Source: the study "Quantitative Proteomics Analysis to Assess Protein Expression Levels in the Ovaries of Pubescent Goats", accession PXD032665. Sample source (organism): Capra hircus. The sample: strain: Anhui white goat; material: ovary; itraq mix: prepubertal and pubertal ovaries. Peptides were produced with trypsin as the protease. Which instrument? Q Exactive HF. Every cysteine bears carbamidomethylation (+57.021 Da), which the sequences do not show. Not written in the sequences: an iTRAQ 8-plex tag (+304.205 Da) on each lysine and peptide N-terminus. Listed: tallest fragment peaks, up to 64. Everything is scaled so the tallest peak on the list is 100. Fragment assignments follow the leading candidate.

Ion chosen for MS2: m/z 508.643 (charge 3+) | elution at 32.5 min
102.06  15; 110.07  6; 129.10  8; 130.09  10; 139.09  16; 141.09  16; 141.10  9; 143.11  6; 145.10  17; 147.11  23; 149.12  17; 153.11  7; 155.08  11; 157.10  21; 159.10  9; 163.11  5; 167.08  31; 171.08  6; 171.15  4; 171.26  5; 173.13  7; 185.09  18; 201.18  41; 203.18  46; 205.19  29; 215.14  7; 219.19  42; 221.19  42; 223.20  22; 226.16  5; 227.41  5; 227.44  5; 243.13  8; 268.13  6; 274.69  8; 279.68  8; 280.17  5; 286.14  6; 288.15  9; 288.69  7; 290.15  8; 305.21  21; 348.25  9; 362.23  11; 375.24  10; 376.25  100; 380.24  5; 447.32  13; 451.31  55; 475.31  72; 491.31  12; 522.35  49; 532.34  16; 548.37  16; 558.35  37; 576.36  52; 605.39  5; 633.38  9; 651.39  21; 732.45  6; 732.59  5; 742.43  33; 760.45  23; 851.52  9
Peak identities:
b1 376.25
b2 475.31
y1 451.31
b3 576.36
y2 522.35
b3-H2O 558.35
b5-H2O 742.43
int(PS-H2O) 167.08
b5 760.45
y3 651.39
int(PS-CO) 157.10
tag ion 305.21
int(PS) 185.09
a3 548.37
Imm-E 102.06
a2 447.32
y5 851.52
y3-H2O 633.38
a1 348.25
int(LE) 243.13
int(LE-CO) 215.14
int(TPS) 286.14
int(TPS-H2O) 268.13
a5 732.45
y1++ 226.16
Putative IDs:
- AVTPSLEAK (confidence 99%)
Formula: C54[13C]14H118N16[15N]2O20; Theoretical neutral mass: 1522.9180 Da; Intensity explained: 55%; Backbone bonds with an ion: 8 of 8; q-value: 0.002; Taxon: Capra hircus; Neutral mass: 1522.907 Da; Stretches of unproven order: none